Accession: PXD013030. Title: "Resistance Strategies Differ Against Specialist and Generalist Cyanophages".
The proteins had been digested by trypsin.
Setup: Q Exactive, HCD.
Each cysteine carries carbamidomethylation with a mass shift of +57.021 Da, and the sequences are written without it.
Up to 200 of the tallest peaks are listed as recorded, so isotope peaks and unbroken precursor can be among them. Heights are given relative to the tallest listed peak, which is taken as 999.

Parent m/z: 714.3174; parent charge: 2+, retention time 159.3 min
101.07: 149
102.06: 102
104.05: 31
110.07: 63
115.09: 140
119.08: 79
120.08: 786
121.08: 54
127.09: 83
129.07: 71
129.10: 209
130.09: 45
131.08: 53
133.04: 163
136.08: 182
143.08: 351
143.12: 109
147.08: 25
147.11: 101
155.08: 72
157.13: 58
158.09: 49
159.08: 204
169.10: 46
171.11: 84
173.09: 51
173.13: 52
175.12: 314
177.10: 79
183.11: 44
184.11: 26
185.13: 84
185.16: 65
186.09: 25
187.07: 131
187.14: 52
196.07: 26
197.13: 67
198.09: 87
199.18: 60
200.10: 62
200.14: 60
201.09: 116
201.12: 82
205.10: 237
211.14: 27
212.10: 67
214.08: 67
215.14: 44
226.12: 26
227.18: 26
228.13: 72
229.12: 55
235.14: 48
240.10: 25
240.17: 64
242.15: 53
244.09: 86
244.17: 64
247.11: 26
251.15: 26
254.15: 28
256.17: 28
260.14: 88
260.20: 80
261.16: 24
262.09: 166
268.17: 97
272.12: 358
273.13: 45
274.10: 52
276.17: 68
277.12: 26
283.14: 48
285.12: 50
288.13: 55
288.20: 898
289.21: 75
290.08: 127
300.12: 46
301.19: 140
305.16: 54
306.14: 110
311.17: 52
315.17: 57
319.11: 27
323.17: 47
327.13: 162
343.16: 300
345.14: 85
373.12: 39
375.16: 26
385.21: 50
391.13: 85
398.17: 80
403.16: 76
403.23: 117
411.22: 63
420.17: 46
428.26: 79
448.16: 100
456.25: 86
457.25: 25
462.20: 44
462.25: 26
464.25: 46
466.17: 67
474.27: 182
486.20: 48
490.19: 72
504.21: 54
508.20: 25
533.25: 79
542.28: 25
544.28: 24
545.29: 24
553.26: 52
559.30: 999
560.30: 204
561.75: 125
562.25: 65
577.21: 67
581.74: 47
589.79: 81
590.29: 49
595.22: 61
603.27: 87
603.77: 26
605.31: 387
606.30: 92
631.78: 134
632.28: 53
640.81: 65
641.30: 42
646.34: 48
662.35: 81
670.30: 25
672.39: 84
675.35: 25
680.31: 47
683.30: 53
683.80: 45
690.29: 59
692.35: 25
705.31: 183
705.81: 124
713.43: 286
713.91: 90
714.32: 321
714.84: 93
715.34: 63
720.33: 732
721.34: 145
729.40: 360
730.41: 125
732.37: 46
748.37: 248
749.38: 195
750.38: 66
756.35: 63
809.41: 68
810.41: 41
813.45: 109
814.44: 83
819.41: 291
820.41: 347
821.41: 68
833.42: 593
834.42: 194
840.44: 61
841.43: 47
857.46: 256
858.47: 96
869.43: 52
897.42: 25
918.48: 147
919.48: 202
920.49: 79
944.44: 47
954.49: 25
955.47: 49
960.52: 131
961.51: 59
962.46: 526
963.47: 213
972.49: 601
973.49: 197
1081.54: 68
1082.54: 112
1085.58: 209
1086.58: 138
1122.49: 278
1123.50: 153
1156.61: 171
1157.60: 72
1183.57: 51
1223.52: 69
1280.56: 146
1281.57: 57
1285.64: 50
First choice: FGTCELDMADLR, 99%
Modifications: only the fixed ones; Formula: C59H94N16O21S2; Error: -1.3 ppm; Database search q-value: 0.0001; Precursor neutral mass: 1426.620 Da; Residues the ladder does not order: none
Labelled peaks: y2+ (288.20); immonium F (120.08); y6+ (720.33); y7+ (833.42); y8+ (962.46); y5+ (605.31); parent++ (714.32); y1+ (175.12); y9+ (1122.49); b2+ (205.10); y8+ isotope (963.47); y7+ isotope (834.42); parent-H2O++ (705.31); y4+ (474.27); immonium C(cam) (133.04); y9+ isotope (1123.50); y11+ (1280.56); y6+ isotope (721.34); y11-H2O++ (631.78); y9++ (561.75); parent-H2O++ isotope (705.81); y3+ (403.23); b3+ (306.14); immonium E (102.06); y10-H2O++ (603.27); int. TCE (391.13); a2+ (177.10); int. CEL (403.16); y2+ isotope (289.21); b5-H2O+ (577.21); b4+ (466.17); y9++ isotope (562.25); b5+ (595.22); b6-H2O+ (690.29); y11+ isotope (1281.57); b3-H2O+ (288.13); int. TCEL (504.21); immonium F isotope (121.08); y11-H2O++ isotope (632.28); y1-NH3+ (158.09); y8-H2O+ (944.44); int. TCE-H2O (373.12); immonium M (104.05); int. GTC (319.11); y10-H2O++ isotope (603.77)
Likely interfering peptide: AAEALDQGLPWTR (2+, m/z 714.37): b2+ (143.08); b3+ (272.12); y2+ (276.17); b4+ (343.16); b5+ (456.25); y4+ (559.30); y6+ (729.40); b8+ (756.35); y7+ (857.46); b9+ (869.43); y8+ (972.49); y10+ (1156.61)